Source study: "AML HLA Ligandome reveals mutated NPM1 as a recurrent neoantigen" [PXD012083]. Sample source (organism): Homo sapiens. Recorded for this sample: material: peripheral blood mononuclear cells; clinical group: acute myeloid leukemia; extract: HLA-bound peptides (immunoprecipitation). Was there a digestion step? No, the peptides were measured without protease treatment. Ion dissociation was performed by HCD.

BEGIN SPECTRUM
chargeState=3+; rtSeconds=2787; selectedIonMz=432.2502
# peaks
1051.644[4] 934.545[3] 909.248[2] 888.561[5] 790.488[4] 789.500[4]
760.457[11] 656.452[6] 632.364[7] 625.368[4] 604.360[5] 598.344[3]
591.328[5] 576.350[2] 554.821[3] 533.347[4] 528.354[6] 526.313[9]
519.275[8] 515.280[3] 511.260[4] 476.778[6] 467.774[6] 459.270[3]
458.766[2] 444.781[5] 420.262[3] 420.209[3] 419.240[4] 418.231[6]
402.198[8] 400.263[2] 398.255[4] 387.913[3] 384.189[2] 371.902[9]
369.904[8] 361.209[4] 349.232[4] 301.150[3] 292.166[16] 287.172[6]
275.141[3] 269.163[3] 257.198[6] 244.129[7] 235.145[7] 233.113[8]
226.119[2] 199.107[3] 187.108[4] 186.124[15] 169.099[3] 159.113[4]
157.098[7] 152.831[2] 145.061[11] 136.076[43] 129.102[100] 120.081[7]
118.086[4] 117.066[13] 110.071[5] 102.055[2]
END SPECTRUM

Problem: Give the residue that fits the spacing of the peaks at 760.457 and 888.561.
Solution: The gap amounts to 128.104; the matching residue is lysine (K) at residue mass 128.095.

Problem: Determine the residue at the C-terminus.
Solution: The residue is valine (V).

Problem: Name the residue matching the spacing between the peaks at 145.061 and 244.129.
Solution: The peaks are 99.068 apart, matching valine (V) with residue mass 99.068.

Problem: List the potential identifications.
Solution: SGVYKKLTGKDV (very high, 99%)

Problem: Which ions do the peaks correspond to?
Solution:
- 117.066: a2
- 118.086: y1
- 136.076: Y immonium
- 145.061: b2
- 226.119: b3-18
- 233.113: y2
- 244.129: b3
- 269.163: int. TGK-18
- 287.172: int. TGK
- 301.150: int. GKD
- 361.209: y3
- 402.198: int. TGKD
- 418.231: y4
- 420.262: int. YKK
- 444.781: y8^2+
- 458.766: b9-18^2+
- 467.774: b9^2+
- 519.275: y5
- 526.313: y9^2+
- 533.347: int. YKKL
- 604.360: y11^2+
- 632.364: y6
- 760.457: y7
- 888.561: y8
- 934.545: b9

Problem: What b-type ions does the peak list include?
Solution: b2, b3 and b9.